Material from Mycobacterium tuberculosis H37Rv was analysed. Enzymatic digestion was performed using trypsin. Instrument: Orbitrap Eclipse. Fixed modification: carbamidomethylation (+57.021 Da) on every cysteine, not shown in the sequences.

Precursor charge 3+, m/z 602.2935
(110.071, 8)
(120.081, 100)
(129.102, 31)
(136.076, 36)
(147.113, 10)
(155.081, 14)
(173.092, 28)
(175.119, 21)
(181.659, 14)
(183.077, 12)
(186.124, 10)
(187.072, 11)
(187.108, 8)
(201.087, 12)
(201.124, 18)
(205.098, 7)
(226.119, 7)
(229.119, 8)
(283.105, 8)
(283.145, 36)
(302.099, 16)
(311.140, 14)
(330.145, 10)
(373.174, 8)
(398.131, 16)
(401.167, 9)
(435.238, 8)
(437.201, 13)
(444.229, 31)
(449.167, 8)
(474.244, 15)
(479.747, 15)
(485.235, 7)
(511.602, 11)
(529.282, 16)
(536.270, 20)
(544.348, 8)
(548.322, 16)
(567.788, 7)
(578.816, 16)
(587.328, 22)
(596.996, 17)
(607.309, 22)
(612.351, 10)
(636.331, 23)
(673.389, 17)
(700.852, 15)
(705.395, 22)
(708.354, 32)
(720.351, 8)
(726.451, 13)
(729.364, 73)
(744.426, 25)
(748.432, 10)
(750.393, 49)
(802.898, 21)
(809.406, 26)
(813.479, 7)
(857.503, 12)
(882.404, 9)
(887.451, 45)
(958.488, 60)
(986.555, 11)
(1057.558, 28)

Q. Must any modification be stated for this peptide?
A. None.

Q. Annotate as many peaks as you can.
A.
* 175.119 = y1 +R
* 474.244 = y4 +NNA
* 587.328 = y5 +L
* 750.393 = y6 +Y
* 887.451 = y7 +H
* 444.229 = y7²⁺
* 958.488 = y8 +A
* 479.747 = y8²⁺
* 1057.558 = y9 +V
* 529.282 = y9²⁺
* 578.816 = y10²⁺ +V
* 636.331 = y11²⁺ +D
* 700.852 = y12²⁺ +E
* 729.364 = y13²⁺ +G
* 802.898 = y14²⁺ +F
* 201.087 = b2 +EA
* 720.351 = y13-H2O²⁺
* 183.077 = b2-H2O
* 330.145 = b3-H2O
* 173.092 = a2
* 187.072 = internal-GE
* 205.098 = internal-FG
* 302.099 = internal-GED
* 401.167 = internal-GEDV
* 449.167 = internal-FGED
* 110.071 = H immonium
* 120.081 = F immonium
* 136.076 = Y immonium

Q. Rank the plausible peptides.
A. EAFGEDVVAHYLNNAR
Probability: 99%
Also possible: none close

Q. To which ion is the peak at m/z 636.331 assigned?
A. m/z 636.331 is y11²⁺: the last 11 residues (DVVAHYLNNAR), charge 2+.

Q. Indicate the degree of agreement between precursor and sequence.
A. Calculated m/z 602.2919 implies an error of +2.6 ppm.

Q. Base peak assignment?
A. That's F immonium at m/z 120.081, in other words the immonium ion of phenylalanine.

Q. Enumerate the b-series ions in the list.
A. b2.